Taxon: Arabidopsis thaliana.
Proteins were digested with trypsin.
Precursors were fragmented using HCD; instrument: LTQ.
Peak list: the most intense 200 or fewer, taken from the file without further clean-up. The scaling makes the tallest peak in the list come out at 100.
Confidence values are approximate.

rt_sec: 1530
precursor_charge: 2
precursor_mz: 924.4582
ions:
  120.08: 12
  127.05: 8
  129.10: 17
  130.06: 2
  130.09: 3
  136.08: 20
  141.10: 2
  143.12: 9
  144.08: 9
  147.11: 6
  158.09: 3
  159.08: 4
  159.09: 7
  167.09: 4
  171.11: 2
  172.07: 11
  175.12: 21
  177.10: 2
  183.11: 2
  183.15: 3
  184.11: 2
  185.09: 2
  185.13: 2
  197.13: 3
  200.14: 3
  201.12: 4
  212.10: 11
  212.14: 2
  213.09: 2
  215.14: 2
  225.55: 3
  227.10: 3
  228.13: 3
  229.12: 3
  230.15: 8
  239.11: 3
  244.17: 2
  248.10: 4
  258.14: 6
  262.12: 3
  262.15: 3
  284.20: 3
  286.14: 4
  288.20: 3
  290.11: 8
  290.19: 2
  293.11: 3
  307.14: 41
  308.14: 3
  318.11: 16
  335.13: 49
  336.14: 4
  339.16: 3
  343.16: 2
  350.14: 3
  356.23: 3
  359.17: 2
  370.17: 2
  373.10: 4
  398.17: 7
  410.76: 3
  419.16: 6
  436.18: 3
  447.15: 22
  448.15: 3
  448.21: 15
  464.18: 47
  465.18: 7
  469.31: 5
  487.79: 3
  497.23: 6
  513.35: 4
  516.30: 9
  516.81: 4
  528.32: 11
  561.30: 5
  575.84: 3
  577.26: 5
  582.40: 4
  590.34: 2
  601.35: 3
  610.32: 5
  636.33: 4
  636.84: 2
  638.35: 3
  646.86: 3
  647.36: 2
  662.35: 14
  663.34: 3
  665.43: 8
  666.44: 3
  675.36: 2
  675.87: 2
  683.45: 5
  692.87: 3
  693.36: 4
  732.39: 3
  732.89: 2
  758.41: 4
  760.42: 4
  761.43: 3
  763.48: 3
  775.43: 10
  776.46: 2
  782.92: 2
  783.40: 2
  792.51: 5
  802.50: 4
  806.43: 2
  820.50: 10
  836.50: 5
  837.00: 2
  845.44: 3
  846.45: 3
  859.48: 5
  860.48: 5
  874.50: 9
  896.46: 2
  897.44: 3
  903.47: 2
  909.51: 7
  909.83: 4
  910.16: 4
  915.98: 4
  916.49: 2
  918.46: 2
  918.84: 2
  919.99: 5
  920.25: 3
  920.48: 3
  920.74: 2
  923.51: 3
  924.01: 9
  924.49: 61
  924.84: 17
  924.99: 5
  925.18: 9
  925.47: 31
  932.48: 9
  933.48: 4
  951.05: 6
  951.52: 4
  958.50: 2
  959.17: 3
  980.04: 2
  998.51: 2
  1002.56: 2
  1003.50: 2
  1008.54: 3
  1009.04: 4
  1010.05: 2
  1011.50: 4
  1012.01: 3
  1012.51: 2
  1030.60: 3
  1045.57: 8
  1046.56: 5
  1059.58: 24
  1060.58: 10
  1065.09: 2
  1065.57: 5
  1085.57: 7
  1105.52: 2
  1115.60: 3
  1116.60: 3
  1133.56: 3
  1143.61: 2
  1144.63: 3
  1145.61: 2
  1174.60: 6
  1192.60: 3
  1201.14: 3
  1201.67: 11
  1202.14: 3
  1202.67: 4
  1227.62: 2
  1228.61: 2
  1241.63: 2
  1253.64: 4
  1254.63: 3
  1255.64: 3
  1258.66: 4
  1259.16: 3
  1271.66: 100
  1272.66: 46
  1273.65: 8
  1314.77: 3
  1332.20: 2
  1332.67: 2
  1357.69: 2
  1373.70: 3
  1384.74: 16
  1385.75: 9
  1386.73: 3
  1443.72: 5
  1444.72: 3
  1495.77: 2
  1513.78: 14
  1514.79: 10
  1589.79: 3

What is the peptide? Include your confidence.
(+57.02)-NYELPDGQVITIGSER (probable)

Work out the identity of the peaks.
136.08 = imm Y, 143.12 = internal IG-28, 144.08 = a1, 158.09 = y1-17, 171.11 = internal IG, 172.07 = b1, 175.12 = y1, 185.09 = internal PD-28, 197.13 = internal IT-18, 200.14 = internal QV-28, 213.09 = internal PD, 215.14 = internal IT, 228.13 = internal QV, 258.14 = internal IGS, 293.11 = internal YE, 307.14 = a2, 308.14 = a2+i, 318.11 = b2-17, 335.13 = b2, 336.14 = b2+i, 398.17 = internal PDGQ, 436.18 = a3, 447.15 = b3-17, 448.15 = b3-17+i, 448.21 = y4, 464.18 = b3, 465.18 = b3+i, 497.23 = internal PDGQV, 561.30 = y5, 577.26 = b4, 610.32 = internal PDGQVI, 636.33 = y12^2, 662.35 = y6, 692.87 = y13^2, 775.43 = y7, 874.50 = y8, 1002.56 = y9, 1059.58 = y10, 1060.58 = y10+i, 1174.60 = y11, 1253.64 = y12-18, 1254.63 = y12-18+i, 1255.64 = y12-18+2i, 1271.66 = y12, 1272.66 = y12+i, 1273.65 = y12+2i, 1384.74 = y13, 1495.77 = y14-18, 1513.78 = y14, 1514.79 = y14+i

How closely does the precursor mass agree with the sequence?
By calculation the m/z is 924.4603, which means an error of -2.3 ppm.